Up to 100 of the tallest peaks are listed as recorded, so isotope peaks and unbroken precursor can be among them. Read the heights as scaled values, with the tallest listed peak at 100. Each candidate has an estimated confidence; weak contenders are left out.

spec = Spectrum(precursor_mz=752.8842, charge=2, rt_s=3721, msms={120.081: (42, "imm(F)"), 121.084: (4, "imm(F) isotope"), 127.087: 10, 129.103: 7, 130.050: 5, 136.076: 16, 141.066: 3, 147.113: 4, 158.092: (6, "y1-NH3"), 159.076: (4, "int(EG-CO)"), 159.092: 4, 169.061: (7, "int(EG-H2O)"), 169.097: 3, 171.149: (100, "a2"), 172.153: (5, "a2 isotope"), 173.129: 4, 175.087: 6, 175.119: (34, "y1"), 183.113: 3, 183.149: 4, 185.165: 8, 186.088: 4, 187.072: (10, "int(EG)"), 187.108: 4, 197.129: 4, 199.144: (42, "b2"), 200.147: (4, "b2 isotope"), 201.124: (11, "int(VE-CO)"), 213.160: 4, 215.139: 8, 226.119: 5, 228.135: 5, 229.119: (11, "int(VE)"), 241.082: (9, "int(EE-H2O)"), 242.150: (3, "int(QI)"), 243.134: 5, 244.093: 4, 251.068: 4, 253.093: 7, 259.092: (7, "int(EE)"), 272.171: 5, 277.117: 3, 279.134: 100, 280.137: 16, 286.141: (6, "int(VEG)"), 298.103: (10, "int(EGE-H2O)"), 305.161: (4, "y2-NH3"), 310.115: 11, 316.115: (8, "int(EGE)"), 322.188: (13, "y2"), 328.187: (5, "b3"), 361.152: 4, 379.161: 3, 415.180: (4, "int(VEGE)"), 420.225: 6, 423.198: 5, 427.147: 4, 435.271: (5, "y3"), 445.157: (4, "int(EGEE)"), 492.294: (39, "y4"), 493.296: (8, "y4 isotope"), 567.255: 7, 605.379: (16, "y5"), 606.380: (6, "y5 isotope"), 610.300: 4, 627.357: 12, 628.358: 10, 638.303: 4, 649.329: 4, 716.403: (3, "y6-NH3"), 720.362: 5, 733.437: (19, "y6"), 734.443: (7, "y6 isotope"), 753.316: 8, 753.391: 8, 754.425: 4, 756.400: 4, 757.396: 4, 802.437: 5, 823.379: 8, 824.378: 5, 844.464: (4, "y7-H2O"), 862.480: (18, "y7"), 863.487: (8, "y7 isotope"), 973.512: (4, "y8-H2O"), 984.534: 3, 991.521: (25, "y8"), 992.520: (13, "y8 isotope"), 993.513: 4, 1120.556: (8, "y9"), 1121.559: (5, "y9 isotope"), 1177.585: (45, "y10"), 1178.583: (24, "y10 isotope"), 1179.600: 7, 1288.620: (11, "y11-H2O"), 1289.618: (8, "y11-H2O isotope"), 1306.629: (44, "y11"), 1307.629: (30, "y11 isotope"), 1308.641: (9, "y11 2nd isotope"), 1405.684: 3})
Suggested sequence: VVEGEEEQIGLFR
Estimated probability: 0.99
Modified residues: none; Elemental formula: C66H105N17O23; Calculated monoisotopic mass: 1503.7569 Da; Error: -2.0 ppm; Cleavages seen: 11 of 12; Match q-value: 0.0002; Order not fixed by the main ion series: none

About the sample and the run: For digestion, trypsin was used.